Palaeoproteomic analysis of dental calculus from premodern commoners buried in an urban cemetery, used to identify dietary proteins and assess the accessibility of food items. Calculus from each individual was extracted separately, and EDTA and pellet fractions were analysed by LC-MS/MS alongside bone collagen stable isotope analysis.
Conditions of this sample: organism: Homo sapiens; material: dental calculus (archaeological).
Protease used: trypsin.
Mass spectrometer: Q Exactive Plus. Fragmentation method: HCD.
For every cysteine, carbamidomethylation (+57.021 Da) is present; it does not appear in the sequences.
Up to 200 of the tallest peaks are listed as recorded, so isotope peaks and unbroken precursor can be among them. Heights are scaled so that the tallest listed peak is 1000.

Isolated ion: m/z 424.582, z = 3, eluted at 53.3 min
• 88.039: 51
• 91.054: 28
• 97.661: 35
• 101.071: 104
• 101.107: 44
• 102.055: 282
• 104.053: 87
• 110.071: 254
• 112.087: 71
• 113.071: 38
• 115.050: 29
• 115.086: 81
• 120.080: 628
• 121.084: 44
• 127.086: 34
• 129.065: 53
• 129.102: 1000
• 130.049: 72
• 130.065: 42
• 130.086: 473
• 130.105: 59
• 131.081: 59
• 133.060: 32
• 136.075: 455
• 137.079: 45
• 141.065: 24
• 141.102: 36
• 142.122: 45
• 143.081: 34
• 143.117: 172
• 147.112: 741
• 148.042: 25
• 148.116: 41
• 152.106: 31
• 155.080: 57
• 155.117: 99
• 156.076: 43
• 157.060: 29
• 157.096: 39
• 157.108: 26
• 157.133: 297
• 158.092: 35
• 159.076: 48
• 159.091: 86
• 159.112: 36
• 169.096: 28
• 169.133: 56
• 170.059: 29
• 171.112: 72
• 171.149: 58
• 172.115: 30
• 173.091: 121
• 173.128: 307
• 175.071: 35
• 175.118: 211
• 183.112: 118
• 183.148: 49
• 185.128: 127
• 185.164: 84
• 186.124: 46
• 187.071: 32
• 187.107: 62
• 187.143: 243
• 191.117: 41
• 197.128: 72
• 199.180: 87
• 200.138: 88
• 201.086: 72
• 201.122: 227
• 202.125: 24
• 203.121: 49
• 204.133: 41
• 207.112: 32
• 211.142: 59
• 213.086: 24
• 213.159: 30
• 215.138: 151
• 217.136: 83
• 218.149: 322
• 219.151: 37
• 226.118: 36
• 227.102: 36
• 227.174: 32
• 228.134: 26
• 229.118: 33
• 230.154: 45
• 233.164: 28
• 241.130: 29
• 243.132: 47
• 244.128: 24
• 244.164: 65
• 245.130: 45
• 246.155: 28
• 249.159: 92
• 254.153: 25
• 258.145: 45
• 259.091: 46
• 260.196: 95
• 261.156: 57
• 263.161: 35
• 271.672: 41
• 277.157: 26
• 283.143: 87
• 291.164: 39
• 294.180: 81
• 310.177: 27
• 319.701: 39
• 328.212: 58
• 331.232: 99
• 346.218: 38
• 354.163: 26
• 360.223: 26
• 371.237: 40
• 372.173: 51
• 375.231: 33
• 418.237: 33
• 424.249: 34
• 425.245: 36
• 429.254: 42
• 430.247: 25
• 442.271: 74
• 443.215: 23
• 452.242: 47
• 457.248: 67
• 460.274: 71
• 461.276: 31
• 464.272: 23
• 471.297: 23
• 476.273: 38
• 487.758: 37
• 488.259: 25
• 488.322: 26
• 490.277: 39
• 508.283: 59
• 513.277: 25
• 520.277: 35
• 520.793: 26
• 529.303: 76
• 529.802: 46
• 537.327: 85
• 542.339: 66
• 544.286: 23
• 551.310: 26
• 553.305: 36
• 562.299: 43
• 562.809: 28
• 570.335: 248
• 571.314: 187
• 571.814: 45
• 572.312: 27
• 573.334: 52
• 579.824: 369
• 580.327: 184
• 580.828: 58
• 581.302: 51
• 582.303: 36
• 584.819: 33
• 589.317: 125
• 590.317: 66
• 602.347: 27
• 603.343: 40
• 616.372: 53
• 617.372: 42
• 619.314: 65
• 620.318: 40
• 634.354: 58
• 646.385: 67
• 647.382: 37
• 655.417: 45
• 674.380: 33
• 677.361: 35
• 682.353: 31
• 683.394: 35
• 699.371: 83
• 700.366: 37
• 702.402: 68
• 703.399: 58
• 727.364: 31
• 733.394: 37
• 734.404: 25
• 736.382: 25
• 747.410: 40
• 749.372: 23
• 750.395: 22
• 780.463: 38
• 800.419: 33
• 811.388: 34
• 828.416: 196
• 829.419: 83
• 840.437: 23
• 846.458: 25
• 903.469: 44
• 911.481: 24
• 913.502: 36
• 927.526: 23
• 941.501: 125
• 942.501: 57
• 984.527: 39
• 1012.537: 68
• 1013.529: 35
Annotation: [(147.112, "y1"), (218.149, "y2"), (331.232, "y3"), (460.274, "y4"), (589.317, "y5"), (702.402, "y6"), (529.303, "y9^2"), (579.824, "y10^2"), (215.138, "b2"), (371.237, "b3"), (186.124, "b3^2"), (442.271, "b4"), (570.335, "b5"), (941.501, "b8"), (129.102, "y1-18"), (130.086, "y1-17"), (200.138, "y2-18"), (201.122, "y2-17"), (571.314, "y5-18"), (520.793, "y9-17^2"), (197.128, "b2-18"), (553.305, "b5-17"), (277.157, "b5-17^2"), (187.143, "a2"), (542.339, "a5"), (913.502, "a8"), (354.163, "int. LEE-18"), (372.173, "int. LEE"), (457.248, "int. TRAQ"), (101.071, "imm Q"), (101.107, "imm K"), (102.055, "imm E"), (112.087, "imm R-17"), (148.116, "y1+i"), (202.125, "y2-17+i"), (219.151, "y2+i"), (461.276, "y4+i"), (529.802, "y9^2+i"), (572.312, "y5-18+i"), (580.327, "y10^2+i"), (580.828, "y10^2+2i"), (590.317, "y5+i"), (703.399, "y6+i"), (942.501, "b8+i")]
Ranking:
- LTRAQLEEIAK (high)
PTMs: none
Share of listed intensity explained: 41%
Neutral mass: 1270.724 Da
Stretches of unproven order: none